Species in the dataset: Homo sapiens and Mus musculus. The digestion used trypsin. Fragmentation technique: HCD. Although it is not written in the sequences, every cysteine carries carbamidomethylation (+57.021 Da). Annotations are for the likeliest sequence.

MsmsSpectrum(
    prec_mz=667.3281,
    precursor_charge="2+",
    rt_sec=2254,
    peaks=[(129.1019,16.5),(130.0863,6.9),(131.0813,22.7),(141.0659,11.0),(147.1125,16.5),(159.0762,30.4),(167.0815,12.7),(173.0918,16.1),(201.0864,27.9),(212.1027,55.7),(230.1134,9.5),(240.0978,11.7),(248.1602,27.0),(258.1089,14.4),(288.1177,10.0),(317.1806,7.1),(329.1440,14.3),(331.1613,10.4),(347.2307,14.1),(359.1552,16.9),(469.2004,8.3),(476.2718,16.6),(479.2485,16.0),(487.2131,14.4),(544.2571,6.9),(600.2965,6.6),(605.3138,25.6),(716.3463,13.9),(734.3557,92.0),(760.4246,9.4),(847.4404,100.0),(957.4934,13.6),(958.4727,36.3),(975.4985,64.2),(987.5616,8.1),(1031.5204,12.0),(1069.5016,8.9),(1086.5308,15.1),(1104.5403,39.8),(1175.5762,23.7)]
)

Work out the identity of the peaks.
| m/z | ion |
|---|---|
| 129.10 | y1-H2O |
| 130.09 | y1-NH3 |
| 131.08 | a2 |
| 141.07 | b2-H2O |
| 147.11 | y1 |
| 159.08 | b2 |
| 173.09 | internal AE-CO |
| 201.09 | internal AE |
| 212.10 | b3-H2O |
| 230.11 | b3 |
| 240.10 | internal EQ-H2O |
| 248.16 | y2 |
| 258.11 | internal EQ |
| 288.12 | internal SAE |
| 329.14 | internal AEQ |
| 331.16 | a4 |
| 347.23 | y3 |
| 359.16 | b4 |
| 469.20 | b5-H2O |
| 476.27 | y4 |
| 479.25 | y8-H2O 2+ |
| 487.21 | b5 |
| 544.26 | y9-NH3 2+ |
| 600.30 | b6 |
| 605.31 | y5 |
| 716.35 | y6-H2O |
| 734.36 | y6 |
| 847.44 | y7 |
| 957.49 | y8-H2O |
| 958.47 | y8-NH3 |
| 975.50 | y8 |
| 1086.53 | y9-H2O |
| 1104.54 | y9 |
| 1175.58 | y10 |

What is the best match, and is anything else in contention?
ASAEQIEEEVTK [near certain, 99%]

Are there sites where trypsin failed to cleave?
The peptide contains none.

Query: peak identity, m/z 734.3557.
m/z 734.3557 = y6; the last 6 residues (EEEVTK), charge 1+.

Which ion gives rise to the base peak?
The m/z 847.4404 peak is y7, meaning the last 7 residues (IEEEVTK), charge 1+.